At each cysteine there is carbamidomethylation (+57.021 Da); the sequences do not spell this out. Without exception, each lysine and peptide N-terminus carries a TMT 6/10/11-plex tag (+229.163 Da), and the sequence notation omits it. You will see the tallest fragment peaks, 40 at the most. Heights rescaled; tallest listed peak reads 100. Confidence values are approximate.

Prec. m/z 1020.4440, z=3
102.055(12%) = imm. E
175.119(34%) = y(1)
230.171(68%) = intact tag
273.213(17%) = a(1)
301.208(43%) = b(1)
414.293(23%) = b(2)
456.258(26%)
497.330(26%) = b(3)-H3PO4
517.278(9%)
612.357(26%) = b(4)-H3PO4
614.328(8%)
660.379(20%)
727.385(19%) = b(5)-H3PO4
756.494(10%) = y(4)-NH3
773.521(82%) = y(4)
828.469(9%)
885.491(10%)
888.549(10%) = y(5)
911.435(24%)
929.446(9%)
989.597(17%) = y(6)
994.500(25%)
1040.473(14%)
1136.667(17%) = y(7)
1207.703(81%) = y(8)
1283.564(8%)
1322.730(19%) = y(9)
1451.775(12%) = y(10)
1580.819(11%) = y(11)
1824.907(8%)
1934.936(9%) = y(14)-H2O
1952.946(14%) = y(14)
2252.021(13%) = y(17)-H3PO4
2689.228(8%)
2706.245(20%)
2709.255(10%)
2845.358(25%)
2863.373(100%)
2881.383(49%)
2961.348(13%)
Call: ALT[Phospho]DDS[Phospho]DENEEEDAFTDQKIR, 99%
Calculated mass: 3058.3099 Da
Intensity explained: 59%
Cleavages seen: 12 of 20
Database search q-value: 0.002
Neutral mass: 3058.310 Da
Stretches of unproven order: T3-D7, E8-E10, Q18-I20

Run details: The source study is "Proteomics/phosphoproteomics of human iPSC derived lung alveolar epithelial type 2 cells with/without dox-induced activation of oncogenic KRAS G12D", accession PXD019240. In terms of species, the sample is from Homo sapiens. Sample conditions: strain: iPSC line with NKX2-1 GFP and SFTPC tdTomato reporters; material: iPSC-derived alveolar epithelial type 2 cells; genotype: doxycycline-inducible KRAS G12D in AAVS1; extract: phosphopeptide enrichment; tmt mix: doxycycline vs vehicle. Proteins were digested with trypsin. Tandem mass spectra were obtained on Q Exactive HF-X. The peak lists were processed by MaxQuant, which moves fragments of known charge to their 1+ m/z.